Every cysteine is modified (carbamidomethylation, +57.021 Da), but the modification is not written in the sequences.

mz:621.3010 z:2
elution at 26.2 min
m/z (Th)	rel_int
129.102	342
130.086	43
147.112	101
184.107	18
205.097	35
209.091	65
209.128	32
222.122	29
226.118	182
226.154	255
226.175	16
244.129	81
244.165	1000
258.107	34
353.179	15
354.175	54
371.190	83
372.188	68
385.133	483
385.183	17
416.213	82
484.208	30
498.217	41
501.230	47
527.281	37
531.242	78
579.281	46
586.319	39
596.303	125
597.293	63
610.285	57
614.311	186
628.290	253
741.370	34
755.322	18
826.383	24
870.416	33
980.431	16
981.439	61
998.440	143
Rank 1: DKQELPN(deam)GDPK
Posterior probability: 99%
Chemical formula: C52H84N14O21; Theoretical neutral mass: 1240.5935 Da; Mass error: -4.9 ppm; Bonds covered: 8 of 10; Protein's organism: Homo sapiens; Neutral mass: 1240.587 Da
Fragment matches: 147.112 (y1); 244.165 (y2); 416.213 (y4); 531.242 (y5); 628.290 (y6); 741.370 (y7); 371.190 (y7^2+); 870.416 (y8); 244.129 (b2); 372.188 (b3); 501.230 (b4); 614.311 (b5); 826.383 (b7); 998.440 (b9); 129.102 (y1-H2O); 130.086 (y1-NH3); 226.154 (y2-H2O); 610.285 (y6-H2O); 981.439 (y9-NH3); 226.118 (b2-H2O); 354.175 (b3-H2O); 484.208 (b4-NH3); 596.303 (b5-H2O); 597.293 (b5-NH3); 980.431 (b9-H2O); 586.319 (a5); 258.107 (int(QE)); 385.133 (int(PN(deam)GD))

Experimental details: Sample origin: Homo sapiens. The digest was prepared with trypsin. Fragmented using HCD.